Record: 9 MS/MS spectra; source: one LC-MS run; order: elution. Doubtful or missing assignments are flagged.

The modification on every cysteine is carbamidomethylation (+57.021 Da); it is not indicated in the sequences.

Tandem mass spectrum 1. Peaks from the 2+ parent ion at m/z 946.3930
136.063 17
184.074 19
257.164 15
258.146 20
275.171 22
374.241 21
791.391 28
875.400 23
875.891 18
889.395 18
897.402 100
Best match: TSTEES(ph)EEKTSNDVQK - very weak; or TS(ph)TEESEEKTSNDVQK - very weak; or TST(ph)EESEEKTSNDVQK - very weak; or T(ph)STEESEEKTSNDVQK - very weak
Localization is not certain.
Annotated peaks (first sequence):
- precursor-98^2, 897.40
- y7, 791.39
- y2, 275.17
- y3, 374.24
- y2-17, 258.15

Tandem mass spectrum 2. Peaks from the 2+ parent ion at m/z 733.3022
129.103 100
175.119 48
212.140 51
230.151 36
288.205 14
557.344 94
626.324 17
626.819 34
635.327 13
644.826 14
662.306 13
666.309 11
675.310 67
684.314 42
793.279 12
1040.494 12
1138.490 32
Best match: KTSEES(ph)S(ph)PTAIR - weak; or KTS(ph)EESS(ph)PTAIR - very weak; or KTS(ph)EES(ph)SPTAIR - very weak
Localization is not certain.
Protein match: Exchange factor for Arf-6 (efa-6, G5EET6)
Annotated peaks (first sequence):
- y5, 557.34
- b2-18, 212.14
- y1, 175.12
- precursor-98^2, 684.31
- b2, 230.15
- y10-98, 1138.49
- y2, 288.21

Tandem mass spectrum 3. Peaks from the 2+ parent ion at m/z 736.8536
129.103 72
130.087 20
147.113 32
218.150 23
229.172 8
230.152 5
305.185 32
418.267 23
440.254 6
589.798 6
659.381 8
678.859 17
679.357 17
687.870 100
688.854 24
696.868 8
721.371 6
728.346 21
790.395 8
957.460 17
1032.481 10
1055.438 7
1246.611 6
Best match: KTLNQS(ph)STDLSAK - moderate; or KTLNQSS(ph)TDLSAK - very weak
Localization is not certain.
Protein match: Eukaryotic elongation factor 2 kinase (efk-1, O01991)
Annotated peaks (first sequence):
- precursor-98^2, 687.87
- y1-18, 129.10
- y3, 305.19
- y1, 147.11
- y2, 218.15
- y4, 418.27
- precursor-17^2, 728.35
- y1-17, 130.09
- b9-98, 957.46
- y10-98, 1032.48
- y8-98, 790.40
- b9, 1055.44
- b4-17, 440.25
- y7, 721.37
- y12-98, 1246.61
- b2, 230.15

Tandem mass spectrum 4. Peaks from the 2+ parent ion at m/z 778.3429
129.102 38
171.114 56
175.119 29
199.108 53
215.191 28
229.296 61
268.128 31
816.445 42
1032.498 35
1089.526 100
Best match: TPS(ph)TGSESLQNQAR - moderate; or T(ph)PSTGSESLQNQAR - very weak; or TPST(ph)GSESLQNQAR - very weak
Localization is not certain.
Annotated peaks (first sequence):
- y10, 1089.53
- a2, 171.11
- b2, 199.11
- y7, 816.45
- y9, 1032.50
- b3-98, 268.13
- y1, 175.12

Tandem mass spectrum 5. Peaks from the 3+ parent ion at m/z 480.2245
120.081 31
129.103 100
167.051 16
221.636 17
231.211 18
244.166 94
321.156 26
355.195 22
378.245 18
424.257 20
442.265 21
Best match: GDS(ph)RESATLPTPK - very weak; or GDSRES(ph)ATLPTPK - very weak; or GDSRESAT(ph)LPTPK - very weak
Localization is not certain.
Annotated peaks (first sequence):
- y1-18, 129.10
- y2, 244.17
- y4, 442.27
- y4-18, 424.26
- y4^2, 221.64

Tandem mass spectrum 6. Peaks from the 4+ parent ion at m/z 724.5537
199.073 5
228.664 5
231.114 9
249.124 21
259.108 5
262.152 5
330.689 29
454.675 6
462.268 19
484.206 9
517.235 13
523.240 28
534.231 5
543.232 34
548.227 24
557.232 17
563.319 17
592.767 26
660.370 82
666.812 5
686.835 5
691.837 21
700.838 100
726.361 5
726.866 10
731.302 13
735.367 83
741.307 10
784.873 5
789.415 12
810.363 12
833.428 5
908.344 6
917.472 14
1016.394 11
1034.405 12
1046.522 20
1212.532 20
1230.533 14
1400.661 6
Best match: EFDKNDSES(ph)PVPS(ph)EKEQEPTTVSR - moderate; or EFDKNDS(ph)ESPVPS(ph)EKEQEPTTVSR - very weak
Localization is not certain.
Protein match: AO13 ankyrin (unc-44, Q17343)
Annotated peaks (first sequence):
- y13-98^2, 735.37
- y6, 660.37
- y6^2, 330.69
- y13^3, 523.24
- a2, 249.12
- y9, 1046.52
- y4, 462.27
- y5, 563.32
- y8, 917.47
- b11-98, 1230.53
- b6-18, 731.30
- y7, 789.42
- b9-98, 1034.41
- internal-EQEP, 484.21
- y2, 262.15
- y15-98^2, 833.43
- b2-18, 259.11
- y12-98^2, 686.84

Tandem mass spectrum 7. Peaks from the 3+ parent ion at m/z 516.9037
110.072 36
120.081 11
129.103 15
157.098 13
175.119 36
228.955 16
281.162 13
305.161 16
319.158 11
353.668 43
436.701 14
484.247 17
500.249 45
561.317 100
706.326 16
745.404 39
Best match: RLDDHS(ph)PSPAAFR - strong
Intensity explained: 87%
Backbone bonds with an ion: 5 of 12
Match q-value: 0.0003
Protein match: Early ELOngation arrest (eelo-1, Q9BKQ7)
Annotated peaks:
- y5, 561.32
- b4, 500.25
- b6-98^2, 353.67
- y7, 745.40
- imm(H), 110.07
- y1, 175.12
- precursor-98^3, 484.25
- b6-98, 706.33
- y2-17, 305.16
- y5^2, 281.16
- imm(F), 120.08
- b5^2, 319.16

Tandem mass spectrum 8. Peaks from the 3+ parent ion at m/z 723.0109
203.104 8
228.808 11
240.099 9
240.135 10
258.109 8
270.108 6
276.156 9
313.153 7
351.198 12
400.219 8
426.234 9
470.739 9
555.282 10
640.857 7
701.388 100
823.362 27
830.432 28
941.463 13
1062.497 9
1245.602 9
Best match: KTST(ph)PLDVGTEQEPTNLEK - weak; or KTS(ph)TPLDVGTEQEPTNLEK - very weak; or KT(ph)STPLDVGTEQEPTNLEK - very weak
Localization is not certain.
Protein match: N-terminal methionine N(alpha)-acetyltransferase NatC (natc-2, O16486)
Annotated peaks (first sequence):
- y6, 701.39
- y7, 830.43
- b7, 823.36
- y8-17, 941.46
- y6^2, 351.20
- internal-PTNLE, 555.28
- internal-EQ-18, 240.10
- internal-PTNL, 426.23
- y2, 276.16
- y11, 1245.60
- y8-18^2, 470.74
- b10-18, 1062.50
- b4-98, 400.22
- internal-EQ, 258.11
- internal-PTN, 313.15

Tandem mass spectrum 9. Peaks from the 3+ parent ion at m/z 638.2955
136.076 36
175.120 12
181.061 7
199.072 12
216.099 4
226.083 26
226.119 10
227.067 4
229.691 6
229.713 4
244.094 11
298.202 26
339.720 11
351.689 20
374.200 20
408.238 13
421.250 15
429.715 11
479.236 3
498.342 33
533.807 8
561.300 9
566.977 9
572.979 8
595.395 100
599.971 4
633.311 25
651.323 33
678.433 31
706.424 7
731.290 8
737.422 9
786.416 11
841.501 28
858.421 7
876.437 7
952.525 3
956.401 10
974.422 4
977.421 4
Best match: ENPRAT(ph)PQYT(ph)PPLIR - very strong
Intensity explained: 71%
Backbone bonds with an ion: 5 of 14
Protein match: Calcineurin-interacting protein 2 (cnp-2, Q9U2D6)
Annotated peaks:
- y5, 595.40
- imm(Y), 136.08
- b6-98, 651.32
- y4, 498.34
- y6-98, 678.43
- y7-98, 841.50
- b2-18, 226.08
- y5^2, 298.20
- y7-98^2, 421.25
- y1, 175.12
- y6-98^2, 339.72
- y13-98^2, 786.42
- b2, 244.09
- internal-PQ, 226.12
- b8-18, 956.40
- b6-18, 731.29
- y9-98^2, 533.81
- b8-98, 876.44
- b8, 974.42
- a2, 216.10
- b2-17, 227.07
- b4-18, 479.24

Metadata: Species of origin: Caenorhabditis elegans. The study asks how C. elegans encodes a learned salt concentration, and seeks neuronal targets of the kinase PKC-1. Neuron-specific proteins were biotinylated by pan-neuronal TurboID and enriched with streptavidin. Total and phosphopeptide profiles were then compared between pkc-1 loss-of-function mutants and worms expressing gain-of-function pkc-1 pan-neuronally, in triplicate. Conditions of this sample: material: whole animals, neuronal proteins labelled by TurboID; genotype: pan-neuronal pkc-1(A160E) gain of function; pan-neuronal TurboID; time: young adult; extract: streptavidin-enriched proteins, phosphopeptides. Proteolysis was carried out with trypsin. Recorded with HCD fragmentation (instrument: Q Exactive HF).